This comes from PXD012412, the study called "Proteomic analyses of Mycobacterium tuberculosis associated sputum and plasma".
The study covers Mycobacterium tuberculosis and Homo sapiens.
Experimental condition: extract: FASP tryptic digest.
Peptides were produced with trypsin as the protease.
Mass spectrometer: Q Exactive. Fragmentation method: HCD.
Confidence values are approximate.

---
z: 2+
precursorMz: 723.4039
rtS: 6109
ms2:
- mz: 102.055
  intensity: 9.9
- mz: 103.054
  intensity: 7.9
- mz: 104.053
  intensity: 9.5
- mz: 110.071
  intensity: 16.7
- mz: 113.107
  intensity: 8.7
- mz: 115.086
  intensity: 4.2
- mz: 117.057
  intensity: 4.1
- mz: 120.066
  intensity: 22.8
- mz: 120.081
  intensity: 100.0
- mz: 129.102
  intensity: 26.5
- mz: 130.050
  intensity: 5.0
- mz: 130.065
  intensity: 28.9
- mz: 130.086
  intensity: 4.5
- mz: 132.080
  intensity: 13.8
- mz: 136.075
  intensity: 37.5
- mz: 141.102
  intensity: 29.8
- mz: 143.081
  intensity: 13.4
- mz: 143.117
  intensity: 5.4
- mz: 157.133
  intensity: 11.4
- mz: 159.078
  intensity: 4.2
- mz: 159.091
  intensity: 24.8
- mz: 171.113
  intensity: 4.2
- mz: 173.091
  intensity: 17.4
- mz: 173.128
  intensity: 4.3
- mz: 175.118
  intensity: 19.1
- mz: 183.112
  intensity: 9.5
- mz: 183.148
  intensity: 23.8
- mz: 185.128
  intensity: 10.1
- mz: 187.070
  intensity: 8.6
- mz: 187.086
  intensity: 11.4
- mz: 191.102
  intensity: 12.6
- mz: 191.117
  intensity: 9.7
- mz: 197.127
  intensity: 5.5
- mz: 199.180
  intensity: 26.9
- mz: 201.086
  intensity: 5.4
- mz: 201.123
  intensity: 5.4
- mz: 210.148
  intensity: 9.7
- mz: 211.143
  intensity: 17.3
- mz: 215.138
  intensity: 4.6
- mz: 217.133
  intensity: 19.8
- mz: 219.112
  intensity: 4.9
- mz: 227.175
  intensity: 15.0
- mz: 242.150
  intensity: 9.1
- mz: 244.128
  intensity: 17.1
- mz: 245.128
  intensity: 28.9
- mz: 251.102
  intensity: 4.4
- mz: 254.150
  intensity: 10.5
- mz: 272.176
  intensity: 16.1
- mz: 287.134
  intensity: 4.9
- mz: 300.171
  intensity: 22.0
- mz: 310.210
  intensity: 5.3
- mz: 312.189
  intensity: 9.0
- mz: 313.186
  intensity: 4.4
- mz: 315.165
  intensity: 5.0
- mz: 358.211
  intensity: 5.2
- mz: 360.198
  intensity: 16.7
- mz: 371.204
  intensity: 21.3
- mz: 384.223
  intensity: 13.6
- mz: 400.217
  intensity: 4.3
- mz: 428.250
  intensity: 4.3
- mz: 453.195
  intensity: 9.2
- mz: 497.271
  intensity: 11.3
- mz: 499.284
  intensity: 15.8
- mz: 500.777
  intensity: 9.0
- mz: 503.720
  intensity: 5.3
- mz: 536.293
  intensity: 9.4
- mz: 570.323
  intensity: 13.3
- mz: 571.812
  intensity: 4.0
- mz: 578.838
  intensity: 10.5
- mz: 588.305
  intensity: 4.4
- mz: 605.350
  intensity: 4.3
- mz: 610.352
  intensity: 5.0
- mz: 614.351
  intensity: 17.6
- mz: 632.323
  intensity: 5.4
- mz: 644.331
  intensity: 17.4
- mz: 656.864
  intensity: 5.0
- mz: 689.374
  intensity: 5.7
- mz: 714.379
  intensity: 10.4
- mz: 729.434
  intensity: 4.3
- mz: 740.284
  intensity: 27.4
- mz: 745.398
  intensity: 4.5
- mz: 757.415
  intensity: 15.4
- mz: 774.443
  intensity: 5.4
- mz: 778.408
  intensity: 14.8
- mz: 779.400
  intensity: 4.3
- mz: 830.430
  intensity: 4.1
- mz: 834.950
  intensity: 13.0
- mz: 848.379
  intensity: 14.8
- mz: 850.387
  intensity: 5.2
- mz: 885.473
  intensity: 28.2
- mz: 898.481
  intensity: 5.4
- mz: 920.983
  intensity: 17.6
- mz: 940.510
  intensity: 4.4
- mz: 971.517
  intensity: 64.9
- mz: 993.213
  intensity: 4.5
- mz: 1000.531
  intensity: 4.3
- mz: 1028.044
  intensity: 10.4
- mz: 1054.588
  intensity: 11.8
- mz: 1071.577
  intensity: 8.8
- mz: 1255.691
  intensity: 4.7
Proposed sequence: FPLTNAIKDALAAT, very strong, 99%
Theoretical neutral mass: 1444.7926 Da
Error: +0.5 ppm
Source protein: Chitinase-3-like protein 1 (CHI3L1, P36222)
Protein positions: 370-383
Species: Homo sapiens
Stretches of unproven order: F1-P2, T4-A6, K8-D9, L11-A12
Peaks accounted for:
ion	m/z
y1	120.066
y2	191.102
y7	689.374
b2	245.128
b3	358.211
b6	644.331
b7	757.415
b9	1000.531
b9++	500.777
b10	1071.577
b10++	536.293
b12	1255.691
y1-H2O	102.055
y2-H2O	173.091
y3-H2O	244.128
y5-H2O	428.250
a2	217.133
internal TNA	287.134
internal PLT	312.189
internal KDA	315.165
internal LTNA	400.217
internal PLTNA	497.271
internal PLTNAI	610.352
imm. F	120.081